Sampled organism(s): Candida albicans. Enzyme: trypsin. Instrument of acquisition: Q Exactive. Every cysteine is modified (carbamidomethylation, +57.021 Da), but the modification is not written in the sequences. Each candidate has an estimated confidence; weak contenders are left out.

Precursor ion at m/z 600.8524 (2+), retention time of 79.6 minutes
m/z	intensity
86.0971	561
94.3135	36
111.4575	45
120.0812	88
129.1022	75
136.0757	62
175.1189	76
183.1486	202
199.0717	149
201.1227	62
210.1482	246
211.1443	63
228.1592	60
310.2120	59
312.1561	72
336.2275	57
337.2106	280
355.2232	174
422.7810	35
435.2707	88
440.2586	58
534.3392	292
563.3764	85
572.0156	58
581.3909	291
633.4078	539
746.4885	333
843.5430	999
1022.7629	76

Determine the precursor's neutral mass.
M = (m/z − 1.00728) × 2 = 1199.690 Da.

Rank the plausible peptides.
EDIPIVIVFR, 0.98

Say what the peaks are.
{"843.5430": "y7", "86.0971": "imm. L/I", "633.4078": "y5", "746.4885": "y6", "534.3392": "y4", "183.1486": "internal IP-CO", "120.0812": "imm. F", "175.1189": "y1", "211.1443": "internal IP", "310.2120": "internal PIV"}

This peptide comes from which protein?
DNA-directed RNA polymerase subunit beta (CAALFM_C101590CA, Q5A8Y5), residues 274 to 283.

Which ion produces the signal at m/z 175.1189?
The peak at m/z 175.1189 belongs to y1, i.e. the last residue (R), charge 1+.